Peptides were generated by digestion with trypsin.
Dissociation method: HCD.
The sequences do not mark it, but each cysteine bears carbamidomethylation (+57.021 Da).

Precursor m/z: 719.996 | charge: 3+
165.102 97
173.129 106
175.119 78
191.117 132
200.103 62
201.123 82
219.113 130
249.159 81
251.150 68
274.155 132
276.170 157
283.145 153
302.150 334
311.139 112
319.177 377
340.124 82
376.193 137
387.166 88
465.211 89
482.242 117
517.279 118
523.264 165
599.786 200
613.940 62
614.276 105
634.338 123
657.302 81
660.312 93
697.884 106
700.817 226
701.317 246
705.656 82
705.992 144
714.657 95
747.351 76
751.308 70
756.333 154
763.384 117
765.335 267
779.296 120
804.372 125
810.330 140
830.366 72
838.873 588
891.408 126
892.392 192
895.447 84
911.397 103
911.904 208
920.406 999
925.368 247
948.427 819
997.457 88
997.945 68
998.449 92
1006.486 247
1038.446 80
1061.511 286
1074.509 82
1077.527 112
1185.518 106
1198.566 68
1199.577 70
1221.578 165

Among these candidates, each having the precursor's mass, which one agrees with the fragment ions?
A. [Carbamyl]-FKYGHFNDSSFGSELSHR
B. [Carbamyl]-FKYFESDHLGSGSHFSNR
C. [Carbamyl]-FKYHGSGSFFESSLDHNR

It's B: [Carbamyl]-FKYFESDHLGSGSHFSNR. b and y ions that find a matching peak: 5 for A, 18 for B and 5 for C.

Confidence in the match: 99%
Peak identities: 175.119: y1, 251.150: internal-HL, 283.145: internal-YF-CO, 302.150: b2-NH3, 311.139: internal-YF, 319.177: b2, 340.124: internal-SDH, 376.193: y3, 465.211: b3-NH3, 482.242: b3, 523.264: y4, 599.786: y11++, 613.940: y16+++, 614.276: y16+++ isotope, 657.302: y12++, 660.312: y5, 700.817: y13++, 701.317: y13++ isotope, 747.351: y6, 756.333: y14-H2O++, 765.335: y14++, 804.372: y7, 830.366: y15-NH3++, 838.873: y15++, 891.408: y8, 911.397: y16-H2O++, 911.904: y16-H2O++ isotope, 920.406: y16++, 948.427: y9, 1061.511: y10, 1198.566: y11, 1199.577: y11 isotope